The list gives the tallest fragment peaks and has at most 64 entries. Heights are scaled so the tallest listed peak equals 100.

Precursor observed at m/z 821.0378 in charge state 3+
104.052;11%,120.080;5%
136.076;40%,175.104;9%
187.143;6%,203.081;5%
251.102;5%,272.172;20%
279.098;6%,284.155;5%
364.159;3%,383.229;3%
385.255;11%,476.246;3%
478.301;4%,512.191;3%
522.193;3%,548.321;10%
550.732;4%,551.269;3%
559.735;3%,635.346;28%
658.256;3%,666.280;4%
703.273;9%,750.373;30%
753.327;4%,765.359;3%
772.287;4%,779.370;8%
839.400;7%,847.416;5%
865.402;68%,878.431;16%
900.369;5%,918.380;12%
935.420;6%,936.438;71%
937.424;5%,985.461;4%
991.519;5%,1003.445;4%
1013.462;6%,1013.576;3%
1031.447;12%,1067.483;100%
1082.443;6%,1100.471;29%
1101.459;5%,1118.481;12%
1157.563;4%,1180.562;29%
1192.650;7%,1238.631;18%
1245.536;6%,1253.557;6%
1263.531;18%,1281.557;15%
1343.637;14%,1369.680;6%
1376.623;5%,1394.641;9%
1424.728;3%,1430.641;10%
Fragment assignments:
272.172: y2
385.255: y3
548.321: y4
635.346: y5
750.373: y6
865.402: y7
936.438: y8
1067.483: y9
1180.562: y10
1343.637: y11
1430.641: y12
279.098: b2
703.273: b6
918.380: b8
1031.447: b9
1118.481: b10
1281.557: b11
1394.641: b12
847.416: y7-H2O
772.287: b7-H2O
900.369: b8-H2O
1013.462: b9-H2O
1100.471: b10-H2O
1101.459: b10-NH3
1263.531: b11-H2O
1376.623: b12-H2O
251.102: a2
1003.445: a9
1253.557: a11
203.081: int MA
476.246: int FSQL
104.052: Imm-M
120.080: Imm-F
136.076: Imm-Y
Likeliest peptide: YDYGGFSQLSYIMADDSYLPR 99%
Modified residues: none
Elemental formula: C112H157N25O36S
Calculated mass: 2460.0944 Da
Error: -1.1 ppm
Bonds covered: 14 of 20
Precursor neutral mass: 2460.092 Da
Order taken from the database: Y1-D2, Y3-F6, S7-Q8, P20-R21

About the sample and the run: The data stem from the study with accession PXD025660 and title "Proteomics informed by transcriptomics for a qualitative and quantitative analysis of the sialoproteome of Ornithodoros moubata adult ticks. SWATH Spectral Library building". Species of origin: Ornithodoros moubata. The study characterises the saliva proteome of adult female and male Ornithodoros moubata soft ticks to find candidate antigens for anti-tick vaccines. Three biological replicate saliva pools per sex were analysed by DDA LC-MS/MS and SWATH-MS, with a pooled sample used to build the SWATH spectral library. This dataset holds the library-building run. Sample details: material: saliva; time: adult, newly moulted, 4 months old; treatment: pilocarpine-stimulated salivation. The peptides result from digestion with trypsin. Spectra from TripleTOF 6600.